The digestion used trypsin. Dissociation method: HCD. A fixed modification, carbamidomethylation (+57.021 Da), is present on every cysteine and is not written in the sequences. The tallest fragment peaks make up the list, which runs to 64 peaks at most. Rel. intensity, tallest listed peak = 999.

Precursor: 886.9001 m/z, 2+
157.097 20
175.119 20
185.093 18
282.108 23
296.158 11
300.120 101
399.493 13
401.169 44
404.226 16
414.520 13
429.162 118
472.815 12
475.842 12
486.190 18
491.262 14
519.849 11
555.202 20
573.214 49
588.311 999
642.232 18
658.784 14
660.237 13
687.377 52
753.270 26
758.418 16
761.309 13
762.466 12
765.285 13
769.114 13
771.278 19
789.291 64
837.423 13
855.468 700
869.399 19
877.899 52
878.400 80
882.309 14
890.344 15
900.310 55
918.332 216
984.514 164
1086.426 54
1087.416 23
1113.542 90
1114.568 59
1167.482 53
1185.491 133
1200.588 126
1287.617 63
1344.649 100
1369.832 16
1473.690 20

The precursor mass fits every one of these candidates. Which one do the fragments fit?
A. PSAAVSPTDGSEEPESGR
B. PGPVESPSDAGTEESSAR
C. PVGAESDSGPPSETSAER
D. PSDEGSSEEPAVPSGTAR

Candidate D. Matched b and y ions by option: 2 for A, 1 for B, 1 for C and 22 for D.

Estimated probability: 0.99
Matched peaks:
| m/z | ion |
|---|---|
| 175.119 | y1 |
| 404.226 | y4 |
| 491.262 | y5 |
| 588.311 | y6 |
| 687.377 | y7 |
| 758.418 | y8 |
| 855.468 | y9 |
| 984.514 | y10 |
| 1113.542 | y11 |
| 1200.588 | y12 |
| 1287.617 | y13 |
| 1344.649 | y14 |
| 1473.690 | y15 |
| 185.093 | b2 |
| 300.120 | b3 |
| 429.162 | b4 |
| 486.190 | b5 |
| 573.214 | b6 |
| 789.291 | b8 |
| 918.332 | b9 |
| 1086.426 | b11 |
| 1185.491 | b12 |
| 282.108 | b3-18 |
| 555.202 | b6-18 |
| 642.232 | b7-18 |
| 771.278 | b8-18 |
| 1167.482 | b12-18 |
| 157.097 | a2 |
| 401.169 | a4 |
| 890.344 | a9 |
| 877.899 | p-18^2+ |
| 878.400 | p-18^2+ isotope |